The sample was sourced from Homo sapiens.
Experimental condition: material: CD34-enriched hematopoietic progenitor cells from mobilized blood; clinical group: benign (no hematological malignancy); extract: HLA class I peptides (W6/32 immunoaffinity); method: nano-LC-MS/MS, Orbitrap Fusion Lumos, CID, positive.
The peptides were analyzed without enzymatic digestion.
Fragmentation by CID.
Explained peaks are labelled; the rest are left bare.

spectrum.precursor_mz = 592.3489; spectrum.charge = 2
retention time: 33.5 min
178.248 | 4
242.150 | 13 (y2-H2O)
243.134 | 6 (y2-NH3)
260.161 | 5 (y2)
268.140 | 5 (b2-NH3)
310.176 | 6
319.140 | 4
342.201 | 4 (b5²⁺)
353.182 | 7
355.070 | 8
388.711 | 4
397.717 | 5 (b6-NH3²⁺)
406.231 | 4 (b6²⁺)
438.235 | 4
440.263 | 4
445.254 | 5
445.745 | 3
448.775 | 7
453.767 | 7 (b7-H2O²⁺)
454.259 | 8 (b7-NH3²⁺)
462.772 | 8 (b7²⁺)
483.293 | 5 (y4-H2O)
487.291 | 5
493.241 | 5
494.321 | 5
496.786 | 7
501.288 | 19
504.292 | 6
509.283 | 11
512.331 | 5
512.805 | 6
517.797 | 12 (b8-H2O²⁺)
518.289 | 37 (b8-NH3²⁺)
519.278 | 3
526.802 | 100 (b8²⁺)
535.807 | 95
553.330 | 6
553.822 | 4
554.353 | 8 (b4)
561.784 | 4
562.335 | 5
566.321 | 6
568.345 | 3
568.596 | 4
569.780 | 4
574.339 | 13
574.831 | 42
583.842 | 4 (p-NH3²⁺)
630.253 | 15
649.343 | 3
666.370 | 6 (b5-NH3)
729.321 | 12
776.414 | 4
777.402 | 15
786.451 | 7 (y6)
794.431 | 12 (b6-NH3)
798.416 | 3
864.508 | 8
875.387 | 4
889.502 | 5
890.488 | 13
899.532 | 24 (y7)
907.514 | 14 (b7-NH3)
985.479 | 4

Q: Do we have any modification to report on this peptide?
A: The answer is no.

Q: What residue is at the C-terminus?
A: Leucine or isoleucine (L/I).

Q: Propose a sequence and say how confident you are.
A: QRLREQLQL
Confidence: high, 99%

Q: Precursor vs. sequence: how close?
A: The calculated m/z equals 592.3489; accordingly, the error equals 0.0 ppm.